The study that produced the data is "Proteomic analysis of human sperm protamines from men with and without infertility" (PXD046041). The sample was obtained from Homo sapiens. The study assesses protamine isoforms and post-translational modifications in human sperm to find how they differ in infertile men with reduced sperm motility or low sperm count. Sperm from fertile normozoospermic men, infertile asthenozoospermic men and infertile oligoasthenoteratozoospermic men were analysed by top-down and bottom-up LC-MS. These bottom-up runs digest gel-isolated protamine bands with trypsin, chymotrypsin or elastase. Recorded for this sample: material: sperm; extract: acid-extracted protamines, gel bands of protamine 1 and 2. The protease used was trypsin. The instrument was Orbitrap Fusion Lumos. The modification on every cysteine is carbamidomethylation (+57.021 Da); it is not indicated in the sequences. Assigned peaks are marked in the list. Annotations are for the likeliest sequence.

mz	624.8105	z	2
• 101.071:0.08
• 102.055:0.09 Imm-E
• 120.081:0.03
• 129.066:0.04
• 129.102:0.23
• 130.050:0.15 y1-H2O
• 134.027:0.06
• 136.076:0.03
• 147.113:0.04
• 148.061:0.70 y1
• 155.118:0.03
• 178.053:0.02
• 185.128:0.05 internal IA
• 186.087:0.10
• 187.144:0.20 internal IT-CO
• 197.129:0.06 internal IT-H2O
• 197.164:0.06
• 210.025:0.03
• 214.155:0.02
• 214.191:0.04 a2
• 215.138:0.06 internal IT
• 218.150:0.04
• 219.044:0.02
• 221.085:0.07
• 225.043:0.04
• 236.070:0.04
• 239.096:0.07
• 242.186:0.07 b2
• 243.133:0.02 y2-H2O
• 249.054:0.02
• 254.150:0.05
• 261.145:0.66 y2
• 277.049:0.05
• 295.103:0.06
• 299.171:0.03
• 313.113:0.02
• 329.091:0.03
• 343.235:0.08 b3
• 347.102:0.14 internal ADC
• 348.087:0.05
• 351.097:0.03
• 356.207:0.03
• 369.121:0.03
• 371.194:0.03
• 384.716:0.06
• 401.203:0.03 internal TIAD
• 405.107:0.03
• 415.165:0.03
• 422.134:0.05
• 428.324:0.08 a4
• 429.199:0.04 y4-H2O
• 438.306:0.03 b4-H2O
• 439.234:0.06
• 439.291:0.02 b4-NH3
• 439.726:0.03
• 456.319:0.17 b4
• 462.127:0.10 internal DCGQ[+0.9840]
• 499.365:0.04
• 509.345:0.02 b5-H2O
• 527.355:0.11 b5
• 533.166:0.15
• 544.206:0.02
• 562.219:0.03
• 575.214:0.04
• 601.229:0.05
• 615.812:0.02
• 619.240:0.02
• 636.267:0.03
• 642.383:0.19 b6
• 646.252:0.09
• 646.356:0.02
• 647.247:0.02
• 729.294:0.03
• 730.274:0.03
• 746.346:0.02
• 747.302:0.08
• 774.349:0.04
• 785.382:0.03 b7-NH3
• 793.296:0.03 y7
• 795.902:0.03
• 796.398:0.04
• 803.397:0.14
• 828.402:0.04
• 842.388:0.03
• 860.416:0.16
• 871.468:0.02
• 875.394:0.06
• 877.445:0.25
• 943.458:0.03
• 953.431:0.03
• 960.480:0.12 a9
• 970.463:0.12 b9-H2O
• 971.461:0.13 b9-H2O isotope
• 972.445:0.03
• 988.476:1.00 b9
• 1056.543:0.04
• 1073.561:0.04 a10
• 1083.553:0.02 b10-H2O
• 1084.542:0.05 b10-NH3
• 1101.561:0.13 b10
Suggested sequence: KITIADCGQ[+0.9840]LE
Posterior probability: 0.50
Precursor neutral mass: 1247.606 Da